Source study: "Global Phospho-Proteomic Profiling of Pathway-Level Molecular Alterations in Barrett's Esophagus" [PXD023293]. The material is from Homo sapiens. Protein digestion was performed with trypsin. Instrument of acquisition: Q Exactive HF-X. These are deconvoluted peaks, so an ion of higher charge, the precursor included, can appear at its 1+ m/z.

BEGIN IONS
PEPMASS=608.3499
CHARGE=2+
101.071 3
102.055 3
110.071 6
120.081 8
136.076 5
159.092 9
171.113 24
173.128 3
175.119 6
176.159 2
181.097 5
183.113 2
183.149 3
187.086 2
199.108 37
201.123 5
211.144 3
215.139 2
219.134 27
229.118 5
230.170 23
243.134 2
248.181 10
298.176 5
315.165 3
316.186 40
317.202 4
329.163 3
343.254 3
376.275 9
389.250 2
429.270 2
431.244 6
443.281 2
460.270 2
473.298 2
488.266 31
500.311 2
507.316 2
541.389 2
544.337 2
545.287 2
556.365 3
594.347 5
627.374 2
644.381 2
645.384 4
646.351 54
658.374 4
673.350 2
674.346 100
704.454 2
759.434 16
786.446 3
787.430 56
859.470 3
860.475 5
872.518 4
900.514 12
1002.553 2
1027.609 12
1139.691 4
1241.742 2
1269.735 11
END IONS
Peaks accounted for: 219.134 -> y2 +TV, 316.186 -> y3 +P, 429.270 -> y4 +L, 317.202 -> b1 +(+229.16)-S, 431.244 -> b2 +N, 488.266 -> b3 +G, 674.346 -> b4 +W, 787.430 -> b5 +I, 900.514 -> b6 +L, 201.123 -> y2-H2O, 298.176 -> y3-H2O, 460.270 -> a3, 646.351 -> a4, 759.434 -> a5, 872.518 -> a6, 171.113 -> internal PT-CO, 181.097 -> internal PT-H2O, 183.149 -> internal LP-CO, 199.108 -> internal PT, 211.144 -> internal LP, 159.092 -> immonium W, 230.170 -> whole tag
Possible peptides:
1. (+229.16)-SNGWILPTV, 99%
Modifications: a TMT 6/10/11-plex tag on the N-terminus
Formula: C54[13C]4H91N12[15N]O15
Share of listed intensity explained: 75%
Bond coverage: 7 of 8
Precursor neutral mass: 1214.685 Da
Specificity: one end was not made by the enzyme
Order taken from the database: T8-V9